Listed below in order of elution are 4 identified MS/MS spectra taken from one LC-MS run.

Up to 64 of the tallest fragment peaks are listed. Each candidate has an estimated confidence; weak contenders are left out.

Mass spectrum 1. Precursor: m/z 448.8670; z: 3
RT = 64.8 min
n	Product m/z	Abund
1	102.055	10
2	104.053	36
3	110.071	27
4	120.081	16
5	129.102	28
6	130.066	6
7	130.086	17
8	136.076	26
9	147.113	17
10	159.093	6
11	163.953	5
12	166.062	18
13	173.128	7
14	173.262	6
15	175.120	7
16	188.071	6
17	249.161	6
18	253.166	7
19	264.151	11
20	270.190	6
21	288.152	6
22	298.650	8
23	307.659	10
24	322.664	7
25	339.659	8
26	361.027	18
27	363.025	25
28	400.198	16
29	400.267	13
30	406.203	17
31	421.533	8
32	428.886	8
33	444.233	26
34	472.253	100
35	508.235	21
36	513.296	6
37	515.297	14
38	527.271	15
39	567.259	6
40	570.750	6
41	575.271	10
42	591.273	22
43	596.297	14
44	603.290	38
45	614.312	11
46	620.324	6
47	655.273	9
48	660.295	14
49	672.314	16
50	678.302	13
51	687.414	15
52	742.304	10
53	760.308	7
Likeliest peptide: IRSDMSM[Oxidation]M[Oxidation]RW (near certain)
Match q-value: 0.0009; Residues whose order the peaks leave open: I1-R2, S3-D4, M8-R9
Ion assignments: 508.235 = y3 +M[Oxidation]RW, 655.273 = y4 +M[Oxidation], 742.304 = y5 +S, 270.190 = b2 +IR, 472.253 = b4 +SD, 603.290 = b5 +M, 570.750 = b9 2+, 444.233 = y3-CH4SO, 591.273 = y4-CH4SO, 678.302 = y5-CH4SO, 253.166 = b2-NH3, 672.314 = b6-H2O, 104.053 = immonium M, 159.093 = immonium W

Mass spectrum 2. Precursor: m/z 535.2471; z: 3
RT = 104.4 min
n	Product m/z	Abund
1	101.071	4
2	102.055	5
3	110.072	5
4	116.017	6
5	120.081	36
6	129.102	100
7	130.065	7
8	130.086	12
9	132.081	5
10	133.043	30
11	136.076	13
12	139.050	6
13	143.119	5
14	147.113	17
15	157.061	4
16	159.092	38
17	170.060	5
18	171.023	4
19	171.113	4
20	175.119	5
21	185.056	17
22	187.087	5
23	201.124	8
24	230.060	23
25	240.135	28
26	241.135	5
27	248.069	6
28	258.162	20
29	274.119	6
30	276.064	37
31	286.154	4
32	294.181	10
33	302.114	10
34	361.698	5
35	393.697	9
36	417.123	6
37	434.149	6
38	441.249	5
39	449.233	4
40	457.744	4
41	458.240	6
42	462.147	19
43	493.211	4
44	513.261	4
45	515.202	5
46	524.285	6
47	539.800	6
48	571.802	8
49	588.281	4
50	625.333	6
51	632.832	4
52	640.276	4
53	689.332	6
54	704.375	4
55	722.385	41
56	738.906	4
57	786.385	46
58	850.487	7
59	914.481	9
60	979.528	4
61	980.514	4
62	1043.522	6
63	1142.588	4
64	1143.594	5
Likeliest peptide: C[Carbamidomethyl]DWVEKPTM[Oxidation]FFK (near certain)
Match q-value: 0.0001; Residues whose order the peaks leave open: C1-D2
Ion assignments: 147.113 = y1 +K, 294.181 = y2 +F, 441.249 = y3 +F, 588.281 = y4 +M[Oxidation], 689.332 = y5 +T, 786.385 = y6 +P, 393.697 = y6 2+, 914.481 = y7 +K, 457.744 = y7 2+, 1043.522 = y8 +E, 1142.588 = y9 +V, 571.802 = y9 2+, 276.064 = b2 +C[Carbamidomethyl]D, 462.147 = b3 +W, 129.102 = y1-H2O, 130.086 = y1-NH3, 524.285 = y4-CH4SO, 625.333 = y5-CH4SO, 722.385 = y6-CH4SO, 361.698 = y6-CH4SO 2+, 850.487 = y7-CH4SO, 449.233 = y7-NH3 2+, 979.528 = y8-CH4SO, 513.261 = y8-H2O 2+, 539.800 = y9-CH4SO 2+, 133.043 = a1, 248.069 = a2, 434.149 = a3, 258.162 = int. WV-CO, 274.119 = int. DW-CO, 286.154 = int. WV, 302.114 = int. DW, 493.211 = int. PTM[Oxidation]F, 640.276 = int. PTM[Oxidation]FF, 102.055 = immonium E, 120.081 = immonium F, 159.092 = immonium W

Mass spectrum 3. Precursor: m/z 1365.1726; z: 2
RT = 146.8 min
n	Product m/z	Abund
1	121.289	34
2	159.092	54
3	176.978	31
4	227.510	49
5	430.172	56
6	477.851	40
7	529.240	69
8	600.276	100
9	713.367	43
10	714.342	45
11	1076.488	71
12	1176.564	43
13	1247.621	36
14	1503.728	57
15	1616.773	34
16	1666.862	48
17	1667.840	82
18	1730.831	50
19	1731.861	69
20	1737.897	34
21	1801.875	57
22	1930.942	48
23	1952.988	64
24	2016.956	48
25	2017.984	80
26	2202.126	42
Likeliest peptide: AGDWVAISGAAGGLGSLAVQYATAM[Oxidation]GYR (very likely)
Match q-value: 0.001; Residues whose order the peaks leave open: A1-W4, S8-A10, G12-L14, G15-V19, Q20-R28
Ion assignments: 1076.488 = y9, 1503.728 = y14, 1730.831 = y17 +GGL, 1801.875 = y18 +A, 2016.956 = y21 +SGA, 430.172 = b4, 529.240 = b5 +V, 600.276 = b6 +A, 713.367 = b7 +I, 1666.862 = y17-CH4SO, 1737.897 = y18-CH4SO, 1952.988 = y21-CH4SO, 159.092 = immonium W

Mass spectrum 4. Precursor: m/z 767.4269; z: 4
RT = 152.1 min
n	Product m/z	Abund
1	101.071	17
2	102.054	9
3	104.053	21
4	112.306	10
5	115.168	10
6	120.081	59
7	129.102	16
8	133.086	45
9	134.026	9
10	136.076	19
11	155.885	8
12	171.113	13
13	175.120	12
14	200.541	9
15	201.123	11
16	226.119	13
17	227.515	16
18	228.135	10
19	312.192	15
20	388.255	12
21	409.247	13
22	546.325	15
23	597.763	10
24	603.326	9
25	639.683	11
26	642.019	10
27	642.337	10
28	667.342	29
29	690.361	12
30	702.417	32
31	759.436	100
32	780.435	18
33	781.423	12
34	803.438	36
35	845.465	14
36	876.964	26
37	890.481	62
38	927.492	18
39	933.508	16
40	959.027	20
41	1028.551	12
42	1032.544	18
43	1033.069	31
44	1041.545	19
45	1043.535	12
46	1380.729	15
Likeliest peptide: TPLPPAPAPKKESNFLIDFLMGGVSAAVAK (very likely)
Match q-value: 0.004; Residues whose order the peaks leave open: T1-L3, P5-S13, N14-D18, G23-V24, S25-A26, A27-K30
Ion assignments: 388.255 = y4, 546.325 = y6 +SA, 702.417 = y8 +GV, 759.436 = y9 +G, 890.481 = y10 +M, 876.964 = y17 2+, 312.192 = b3 +TPL, 409.247 = b4 +P, 959.027 = b18 2+, 639.683 = b18 3+, 1032.544 = b19 2+ +F, 129.102 = y1-H2O, 201.123 = y2-NH3, 171.113 = a2, 102.054 = immonium E, 104.053 = immonium M, 120.081 = immonium F

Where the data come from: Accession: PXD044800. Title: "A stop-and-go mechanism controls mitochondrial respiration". The sample material stems from Saccharomyces cerevisiae. Proteins were cut into peptides with trypsin. Instrument used: Orbitrap Exploris 480.